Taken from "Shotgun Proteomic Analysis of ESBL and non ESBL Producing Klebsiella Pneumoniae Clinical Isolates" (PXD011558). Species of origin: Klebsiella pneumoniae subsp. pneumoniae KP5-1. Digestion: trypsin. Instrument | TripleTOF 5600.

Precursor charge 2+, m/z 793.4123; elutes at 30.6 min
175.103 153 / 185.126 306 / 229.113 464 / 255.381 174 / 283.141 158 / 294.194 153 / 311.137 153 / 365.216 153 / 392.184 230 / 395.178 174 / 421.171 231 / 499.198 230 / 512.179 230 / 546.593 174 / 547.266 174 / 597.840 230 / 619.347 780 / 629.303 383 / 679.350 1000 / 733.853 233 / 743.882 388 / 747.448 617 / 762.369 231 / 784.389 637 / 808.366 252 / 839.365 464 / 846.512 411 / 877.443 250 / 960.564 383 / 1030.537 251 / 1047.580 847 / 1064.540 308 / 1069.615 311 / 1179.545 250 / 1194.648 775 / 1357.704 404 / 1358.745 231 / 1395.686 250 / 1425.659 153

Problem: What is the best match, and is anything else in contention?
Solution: VEYFSNVKPDLFK
Estimated confidence: 0.99

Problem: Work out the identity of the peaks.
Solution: 619.347 y5 | 747.448 y6 | 846.512 y7 | 960.564 y8 | 1047.580 y9 | 1194.648 y10 | 597.840 y10 2+ | 1357.704 y11 | 679.350 y11 2+ | 743.882 y12 2+ | 229.113 b2 | 392.184 b3 | 839.365 b7 | 1064.540 b9 | 1179.545 b10 | 365.216 y6-H2O 2+ | 1030.537 y9-NH3 | 784.389 precursor-H2O 2+ | 283.141 internal YF-CO | 311.137 internal YF

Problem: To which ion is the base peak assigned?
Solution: The ion observed at m/z 679.350 is y11 2+. It represents the last 11 residues (YFSNVKPDLFK), charge 2+.

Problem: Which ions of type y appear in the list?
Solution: y5, y6, y7, y8, y9, y10, y11 and y12.

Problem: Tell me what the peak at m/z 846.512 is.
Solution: The signal at m/z 846.512 corresponds to y7, namely the last 7 residues (VKPDLFK), charge 1+.

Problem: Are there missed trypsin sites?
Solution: There are none.